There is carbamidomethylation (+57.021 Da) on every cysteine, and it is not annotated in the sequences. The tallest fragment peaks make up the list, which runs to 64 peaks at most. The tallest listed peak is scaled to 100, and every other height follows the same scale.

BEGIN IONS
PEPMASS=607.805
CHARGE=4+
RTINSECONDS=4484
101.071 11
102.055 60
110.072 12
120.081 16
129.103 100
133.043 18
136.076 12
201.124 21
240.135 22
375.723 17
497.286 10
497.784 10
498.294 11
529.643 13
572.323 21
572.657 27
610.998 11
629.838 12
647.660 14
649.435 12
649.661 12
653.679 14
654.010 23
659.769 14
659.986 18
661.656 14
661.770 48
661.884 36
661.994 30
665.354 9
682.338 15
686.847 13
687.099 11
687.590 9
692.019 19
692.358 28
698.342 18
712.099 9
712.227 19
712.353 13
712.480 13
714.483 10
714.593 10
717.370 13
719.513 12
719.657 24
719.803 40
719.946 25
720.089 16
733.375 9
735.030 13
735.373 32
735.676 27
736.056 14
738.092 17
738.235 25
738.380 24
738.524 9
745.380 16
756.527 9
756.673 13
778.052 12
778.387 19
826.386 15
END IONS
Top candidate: TAMHNTGILCAVMLDTKGPEIR
Chance of being right: 60%
Ions assigned:
ion	m/z
imm. E	102.055
imm. C(cam)	133.043
y13^2	745.380
b8	826.386
imm. H	110.072
y11^2	629.838
y12^2	665.354

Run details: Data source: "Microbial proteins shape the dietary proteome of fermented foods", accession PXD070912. Conditions of this sample: material: tempeh; extract: SDS lysate, S-Trap tryptic peptides. Digestion of the proteins employed trypsin. The peptide ions were fragmented by HCD; the mass spectrometer was Orbitrap Exploris 480.